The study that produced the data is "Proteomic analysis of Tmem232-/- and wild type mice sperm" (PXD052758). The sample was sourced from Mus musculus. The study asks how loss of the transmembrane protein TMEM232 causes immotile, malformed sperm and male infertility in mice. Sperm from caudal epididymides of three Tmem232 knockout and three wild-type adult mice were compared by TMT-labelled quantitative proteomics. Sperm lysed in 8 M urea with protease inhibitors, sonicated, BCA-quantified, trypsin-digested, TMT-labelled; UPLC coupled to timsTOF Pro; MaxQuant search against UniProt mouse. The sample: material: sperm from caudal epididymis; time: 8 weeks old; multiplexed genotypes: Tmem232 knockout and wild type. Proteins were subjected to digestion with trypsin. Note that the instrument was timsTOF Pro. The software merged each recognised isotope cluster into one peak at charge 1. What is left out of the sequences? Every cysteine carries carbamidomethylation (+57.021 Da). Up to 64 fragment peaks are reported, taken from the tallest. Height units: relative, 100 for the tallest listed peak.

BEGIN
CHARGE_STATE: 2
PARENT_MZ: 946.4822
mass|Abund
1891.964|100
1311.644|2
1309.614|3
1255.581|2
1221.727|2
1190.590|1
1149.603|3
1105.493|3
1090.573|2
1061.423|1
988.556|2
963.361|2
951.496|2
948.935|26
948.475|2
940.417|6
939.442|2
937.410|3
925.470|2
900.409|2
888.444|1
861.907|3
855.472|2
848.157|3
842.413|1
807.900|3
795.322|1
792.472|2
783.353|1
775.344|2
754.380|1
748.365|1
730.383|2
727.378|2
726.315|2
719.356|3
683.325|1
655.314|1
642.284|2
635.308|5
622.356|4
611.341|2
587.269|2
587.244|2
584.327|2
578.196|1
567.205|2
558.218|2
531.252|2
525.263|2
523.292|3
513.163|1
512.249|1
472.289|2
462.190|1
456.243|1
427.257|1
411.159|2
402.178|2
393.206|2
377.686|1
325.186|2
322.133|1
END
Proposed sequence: INNIQCPMEAVVFQTK
Conf.: 0.90
Molecular formula: C82H134N22O25S2; Calculated monoisotopic mass: 1890.9332 Da; Error: +8.8 ppm; Explained intensity: 8%; Protein match: C-C motif chemokine 8 (Ccl8, Q9Z121); Residues: 52-67; Species: Mus musculus; Neutral mass: 1890.950 Da
Annotated peaks:
523.292 → y4
622.356 → y5
655.314 → y11++
719.356 → y12++
726.315 → b6-NH3
792.472 → y7
1149.603 → y10
1309.614 → y11